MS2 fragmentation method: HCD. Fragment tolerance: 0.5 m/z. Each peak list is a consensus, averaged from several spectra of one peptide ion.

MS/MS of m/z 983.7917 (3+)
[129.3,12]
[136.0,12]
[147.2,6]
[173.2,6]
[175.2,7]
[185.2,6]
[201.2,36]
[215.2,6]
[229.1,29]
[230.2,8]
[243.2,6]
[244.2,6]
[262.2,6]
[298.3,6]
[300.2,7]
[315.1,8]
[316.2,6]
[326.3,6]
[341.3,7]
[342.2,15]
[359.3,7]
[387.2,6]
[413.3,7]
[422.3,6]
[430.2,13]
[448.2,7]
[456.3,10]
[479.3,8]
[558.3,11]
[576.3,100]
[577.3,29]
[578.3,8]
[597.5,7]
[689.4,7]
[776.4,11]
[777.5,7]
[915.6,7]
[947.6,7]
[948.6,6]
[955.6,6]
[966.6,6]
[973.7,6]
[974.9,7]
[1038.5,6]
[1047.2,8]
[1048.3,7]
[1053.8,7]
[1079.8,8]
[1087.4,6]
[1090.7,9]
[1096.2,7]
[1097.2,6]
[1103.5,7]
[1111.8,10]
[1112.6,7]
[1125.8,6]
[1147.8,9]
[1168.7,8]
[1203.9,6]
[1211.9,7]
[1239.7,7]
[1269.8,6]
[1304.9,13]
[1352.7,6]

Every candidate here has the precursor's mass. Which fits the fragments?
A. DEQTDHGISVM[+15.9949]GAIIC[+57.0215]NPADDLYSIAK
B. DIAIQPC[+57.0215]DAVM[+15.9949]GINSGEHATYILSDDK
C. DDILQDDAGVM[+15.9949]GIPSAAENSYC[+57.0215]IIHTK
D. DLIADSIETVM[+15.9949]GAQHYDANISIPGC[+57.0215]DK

D - DLIADSIETVM[+15.9949]GAQHYDANISIPGC[+57.0215]DK. Per candidate, the matched b and y ions number 4 for A, 6 for B, 2 for C and 17 for D.

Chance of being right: 99%
Peak annotations: imm. Y 136.0, y1 147.2, a2 201.2, b2 229.1, y2 262.2, b3 342.2, b4 413.3, y3 422.3, y4 479.3, y5-18 558.3, y5 576.3, y5 M+1 577.3, y6 689.4, y7 776.4, y19^2 1047.2, y20^2 1111.8, y24^2 1304.9, y12 1352.7